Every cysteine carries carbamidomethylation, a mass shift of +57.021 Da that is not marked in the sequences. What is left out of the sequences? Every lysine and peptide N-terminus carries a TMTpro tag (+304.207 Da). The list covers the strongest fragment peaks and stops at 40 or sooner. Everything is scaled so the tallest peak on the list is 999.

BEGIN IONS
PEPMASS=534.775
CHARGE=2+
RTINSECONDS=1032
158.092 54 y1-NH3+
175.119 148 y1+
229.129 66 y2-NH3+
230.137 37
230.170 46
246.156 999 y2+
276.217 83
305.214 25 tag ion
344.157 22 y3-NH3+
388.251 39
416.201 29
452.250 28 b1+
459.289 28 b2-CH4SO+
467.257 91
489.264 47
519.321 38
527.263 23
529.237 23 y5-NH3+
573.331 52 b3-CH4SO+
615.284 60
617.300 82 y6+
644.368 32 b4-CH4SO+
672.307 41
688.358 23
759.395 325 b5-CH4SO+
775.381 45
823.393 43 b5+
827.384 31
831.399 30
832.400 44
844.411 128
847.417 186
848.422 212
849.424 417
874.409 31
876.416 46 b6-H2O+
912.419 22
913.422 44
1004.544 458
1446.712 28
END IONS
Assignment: M(ox)ANADAR
Posterior probability: 0.98
Monoisotopic mass: 1067.5354 Da
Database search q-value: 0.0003
Measured neutral mass: 1067.535 Da

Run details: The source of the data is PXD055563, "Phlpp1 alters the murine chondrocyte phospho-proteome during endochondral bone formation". Sample origin: Mus musculus. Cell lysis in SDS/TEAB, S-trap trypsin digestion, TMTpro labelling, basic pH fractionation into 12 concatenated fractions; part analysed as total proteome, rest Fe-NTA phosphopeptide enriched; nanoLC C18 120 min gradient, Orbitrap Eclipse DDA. Sample details: material: chondrocytes; extract: total protein (unenriched); fraction: 02. Proteins were subjected to digestion with trypsin.